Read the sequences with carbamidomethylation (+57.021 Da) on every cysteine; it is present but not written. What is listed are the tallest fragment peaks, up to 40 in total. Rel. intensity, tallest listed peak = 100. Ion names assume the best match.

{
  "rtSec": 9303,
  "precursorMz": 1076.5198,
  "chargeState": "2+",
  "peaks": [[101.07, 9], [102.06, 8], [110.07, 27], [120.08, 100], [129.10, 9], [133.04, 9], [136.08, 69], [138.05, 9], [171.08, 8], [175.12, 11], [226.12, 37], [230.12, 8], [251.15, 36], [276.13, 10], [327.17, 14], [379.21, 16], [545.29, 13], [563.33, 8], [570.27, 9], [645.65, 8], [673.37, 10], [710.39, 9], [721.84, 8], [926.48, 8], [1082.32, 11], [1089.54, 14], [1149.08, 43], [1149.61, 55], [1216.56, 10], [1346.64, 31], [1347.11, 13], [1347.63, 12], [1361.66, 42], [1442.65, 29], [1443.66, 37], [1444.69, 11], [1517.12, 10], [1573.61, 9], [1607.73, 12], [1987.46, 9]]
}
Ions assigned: 545.29 (y5), 1442.65 (y12), 251.15 (b2 +LH), 379.21 (b3 +Q), 563.33 (b5 +LA), 710.39 (b6 +F), 926.48 (b8 +DT), 1089.54 (b9 +Y), 1346.64 (b11 +QE), 1607.73 (b13 +FN), 226.12 (internal PQ), 230.12 (internal QT), 327.17 (internal PQT), 101.07 (Imm-Q), 102.06 (Imm-E), 110.07 (Imm-H), 120.08 (Imm-F), 136.08 (Imm-Y), 1443.66 (y12 M+1)
Suggested sequence: LHQLAFDTYQEFNPQTSL
Chance of being right: 90%
Mods: none | Formula: C98H142N24O31 | Bonds covered: 8 of 17 | From protein: Isoform 2 of Somatotropin (GH1, P01241-2) | Location: 46-63 | Organism: Homo sapiens | Measured neutral mass: 2151.025 Da | Termini: one end was not made by the enzyme | Order not shown by the fragments: L1-H2, L4-A5, D7-T8, Q10-E11, F12-N13, P14-L18

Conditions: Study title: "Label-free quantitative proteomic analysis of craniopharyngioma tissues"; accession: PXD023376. Sample origin: Homo sapiens. Proteins were proteolysed with trypsin. Fragment spectra were generated by HCD and measured on Q Exactive Plus.